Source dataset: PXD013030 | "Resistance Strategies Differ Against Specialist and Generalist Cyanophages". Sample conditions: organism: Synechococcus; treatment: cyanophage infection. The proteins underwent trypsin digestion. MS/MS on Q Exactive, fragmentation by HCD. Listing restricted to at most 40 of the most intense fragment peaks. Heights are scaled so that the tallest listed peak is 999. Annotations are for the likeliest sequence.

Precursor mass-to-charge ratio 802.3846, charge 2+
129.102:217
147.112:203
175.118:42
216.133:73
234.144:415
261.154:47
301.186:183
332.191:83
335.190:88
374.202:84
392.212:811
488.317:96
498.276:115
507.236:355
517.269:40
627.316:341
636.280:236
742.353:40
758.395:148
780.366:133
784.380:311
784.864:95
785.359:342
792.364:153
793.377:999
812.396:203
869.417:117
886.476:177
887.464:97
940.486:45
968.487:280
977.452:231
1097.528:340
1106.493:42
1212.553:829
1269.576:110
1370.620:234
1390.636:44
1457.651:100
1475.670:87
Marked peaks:
- y1-H2O+, 129.102
- y1+, 147.112
- y2-H2O+, 216.133
- y2+, 234.144
- y3+, 335.190
- y4-H2O+, 374.202
- y4+, 392.212
- b4+, 498.276
- y5+, 507.236
- b5+, 627.316
- y6+, 636.280
- y8+, 792.364
- parent-H2O++, 793.377
- b7+, 812.396
- b8+, 869.417
- a9+, 940.486
- b9+, 968.487
- y10+, 977.452
- b10+, 1097.528
- y11+, 1106.493
- b11+, 1212.553
- b12+, 1269.576
- b13+, 1370.620
- y14+, 1390.636
- b14+, 1457.651
Suggested sequence: [+57.0215]-RGQVEGQGVEDGTSK
Est. probability: 0.60
Close rivals: something unlisted, 0.40